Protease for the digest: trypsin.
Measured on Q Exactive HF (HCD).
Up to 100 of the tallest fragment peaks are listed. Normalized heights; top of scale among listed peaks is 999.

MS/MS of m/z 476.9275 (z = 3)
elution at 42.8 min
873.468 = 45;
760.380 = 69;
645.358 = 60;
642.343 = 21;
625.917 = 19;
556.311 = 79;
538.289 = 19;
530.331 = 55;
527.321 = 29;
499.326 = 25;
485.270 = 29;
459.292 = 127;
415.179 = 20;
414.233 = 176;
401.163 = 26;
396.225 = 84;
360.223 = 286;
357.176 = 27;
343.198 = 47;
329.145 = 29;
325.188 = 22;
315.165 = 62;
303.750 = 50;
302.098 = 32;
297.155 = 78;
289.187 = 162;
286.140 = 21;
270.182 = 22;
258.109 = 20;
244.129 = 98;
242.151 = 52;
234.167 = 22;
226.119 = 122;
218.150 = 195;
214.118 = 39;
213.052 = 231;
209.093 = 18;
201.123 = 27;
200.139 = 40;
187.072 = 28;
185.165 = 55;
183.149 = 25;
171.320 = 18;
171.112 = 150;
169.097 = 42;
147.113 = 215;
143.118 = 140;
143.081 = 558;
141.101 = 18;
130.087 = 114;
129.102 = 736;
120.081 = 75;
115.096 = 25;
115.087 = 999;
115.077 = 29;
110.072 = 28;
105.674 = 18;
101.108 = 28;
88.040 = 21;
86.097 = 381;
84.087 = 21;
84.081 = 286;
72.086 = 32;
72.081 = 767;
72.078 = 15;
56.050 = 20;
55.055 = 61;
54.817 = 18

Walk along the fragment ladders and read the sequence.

Precursor record: m/z 476.9275 | charge 3+ | neutral mass 1427.761 Da.

With water plus a proton (19.018) as the starting point, the y ladder from the C-terminus reads:
y1 147.113: +128.095 = K
y2 218.150: +71.037 = A
y3 289.187: +71.037 = A
y4 360.223: +71.036 = A
y5 459.292: +99.069 = V
y6 530.331: +71.039 = A
y7 645.358: +115.027 = D
y8 760.380: +115.022 = D
y9 873.468: +113.088 = L/I
Last y ion to MH+: 555.30 = a gap that this step does not resolve

b ladder as read from the N-terminus, with a proton (1.007) as the base:
b2 143.081: +142.074 = perhaps A + A
b3 214.118: +71.037 = A
b4 329.145: +115.027 = D
b6 556.311: +227.166 = a mass that would fit K + V

The steps fix [gap 142.074]AD[gap 227.166]LDDAVAAAK, where a mass stands for residues that they leave open. Leu and Ile weigh the same, so both are written L.

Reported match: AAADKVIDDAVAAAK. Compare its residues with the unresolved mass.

The gap of 142.074 is AA, calculated 142.074.
The gap of 227.166 is KV, calculated 227.163.
Peptide mass: 1427.762 Da (calculated).

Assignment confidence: 99%
Fragment ions:
immonium V: 72.081
immonium K-NH3: 84.081
immonium L/I: 86.097
immonium D: 88.040
immonium K: 101.108
a2: 115.087
y1-H2O: 129.102
y1-NH3: 130.087
b2: 143.081
internal AV-CO: 143.118
y1: 147.113
internal AV: 171.112
internal AD: 187.072
y2-H2O: 200.139
y2-NH3: 201.123
b3: 214.118
y2: 218.150
internal AVA: 242.151
internal DK: 244.129
internal AAD: 258.109
internal DAV: 286.140
y3: 289.187
internal DDA: 302.098
internal ADK: 315.165
b4: 329.145
y4-NH3: 343.198
internal DAVA: 357.176
y4: 360.223
internal DDAV: 401.163
internal ADKV: 414.233
internal IDDA: 415.179
y5: 459.292
y6: 530.331
b6: 556.311
y7: 645.358
y8: 760.380
y9: 873.468